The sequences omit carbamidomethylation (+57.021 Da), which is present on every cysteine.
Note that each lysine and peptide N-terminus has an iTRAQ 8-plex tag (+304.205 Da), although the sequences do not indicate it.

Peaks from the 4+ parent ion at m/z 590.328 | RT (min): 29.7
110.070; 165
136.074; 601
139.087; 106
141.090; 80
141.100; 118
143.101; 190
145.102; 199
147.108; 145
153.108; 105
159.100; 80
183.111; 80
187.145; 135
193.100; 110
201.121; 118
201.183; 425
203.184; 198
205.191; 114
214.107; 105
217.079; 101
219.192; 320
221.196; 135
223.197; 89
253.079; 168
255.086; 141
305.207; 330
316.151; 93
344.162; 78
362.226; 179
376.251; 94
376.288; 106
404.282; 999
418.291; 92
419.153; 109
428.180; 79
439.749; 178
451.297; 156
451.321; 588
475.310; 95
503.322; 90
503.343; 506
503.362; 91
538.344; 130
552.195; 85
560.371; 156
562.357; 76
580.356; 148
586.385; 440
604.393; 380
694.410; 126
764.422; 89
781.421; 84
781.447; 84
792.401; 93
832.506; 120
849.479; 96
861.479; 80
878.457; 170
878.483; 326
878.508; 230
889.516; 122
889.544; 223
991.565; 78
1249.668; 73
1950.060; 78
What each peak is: 136.074 immonium Y | 183.111 int. VT-H2O | 201.121 int. VT | 217.079 int. TD | 316.151 int. TDV | 376.288 a1+ | 404.282 b1+ | 439.749 y5++ | 451.321 y1+ | 503.343 b2+ | 562.357 y2-H2O+ | 580.356 y2+ | 586.385 b3-H2O+ | 604.393 b3+ | 694.410 y3+ | 764.422 y4-NH3+ | 781.447 y4+ | 832.506 b5+ | 861.479 y5-NH3+ | 878.483 y5+ | 889.516 b6+ | 991.565 y6+
Ranking: {"VVTIDGYTDVLPSNEK": 0.99}
Theoretical neutral mass: 2357.2940 Da
Backbone bonds with an ion: 11 of 15
Order not shown by the fragments: I4-D5, Y7-V10

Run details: The sample derives from Arachis hypogaea. Experimental condition: run type: fraction series; material: shell; extract: high-pH reversed-phase peptide fraction; itraq channels: mixed treatment conditions. Proteins were cut into peptides with trypsin. For these measurements the instrument was TripleTOF 5600.